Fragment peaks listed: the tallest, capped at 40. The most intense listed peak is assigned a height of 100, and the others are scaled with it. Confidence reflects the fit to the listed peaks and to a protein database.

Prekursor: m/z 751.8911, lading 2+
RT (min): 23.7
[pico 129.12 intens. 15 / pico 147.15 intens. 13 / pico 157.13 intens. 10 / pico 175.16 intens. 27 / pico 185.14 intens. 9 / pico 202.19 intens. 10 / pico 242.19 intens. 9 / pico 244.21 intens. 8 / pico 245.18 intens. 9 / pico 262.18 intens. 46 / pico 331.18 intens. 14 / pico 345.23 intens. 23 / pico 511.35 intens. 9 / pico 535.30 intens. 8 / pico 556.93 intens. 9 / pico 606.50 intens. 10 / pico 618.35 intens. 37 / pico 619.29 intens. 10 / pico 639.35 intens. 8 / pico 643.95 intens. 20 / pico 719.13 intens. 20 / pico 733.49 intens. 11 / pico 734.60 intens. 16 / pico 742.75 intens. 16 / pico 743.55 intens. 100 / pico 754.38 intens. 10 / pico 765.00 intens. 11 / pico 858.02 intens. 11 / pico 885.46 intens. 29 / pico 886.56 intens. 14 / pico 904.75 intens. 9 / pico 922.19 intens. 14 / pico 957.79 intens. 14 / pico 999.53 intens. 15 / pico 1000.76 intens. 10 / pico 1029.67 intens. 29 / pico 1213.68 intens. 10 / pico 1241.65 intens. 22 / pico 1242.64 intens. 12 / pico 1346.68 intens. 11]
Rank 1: RLQLQMDNLESR (0.99)
Formula: C61H107N21O21S
Calculated mass: 1501.7671 Da
Precursor mass error: +0.4 ppm
Explained intensity: 49%
Cleavages seen: 9 of 11
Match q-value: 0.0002
Observed mass: 1501.768 Da
Residues whose order the peaks leave open: L2-L4
Fragment ions: y1 +R at 175.16; y2 +S at 262.18; y5 +NLE at 618.35; y6 +D at 733.49; y11 at 1346.68; b4 at 511.35; b5 +Q at 639.35; b7 +MD at 885.46; b8 +N at 999.53; b9++ +L at 556.93; b10 +E at 1241.65; y1-H2O at 157.13; y2-H2O at 244.21; y2-NH3 at 245.18; a1 at 129.12; a2 at 242.19; a10 at 1213.68; precursor-H2O++ at 742.75; y5 13C at 619.29; b7 13C at 886.56; b10 13C at 1242.64

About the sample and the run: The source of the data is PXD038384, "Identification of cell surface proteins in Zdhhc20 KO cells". Sample species: Mus musculus. Cleavage enzyme: trypsin. Acquisition details: instrument Orbitrap Fusion Lumos, fragmentation HCD. Fragments were measured at unit resolution, so match them within 0.5 m/z.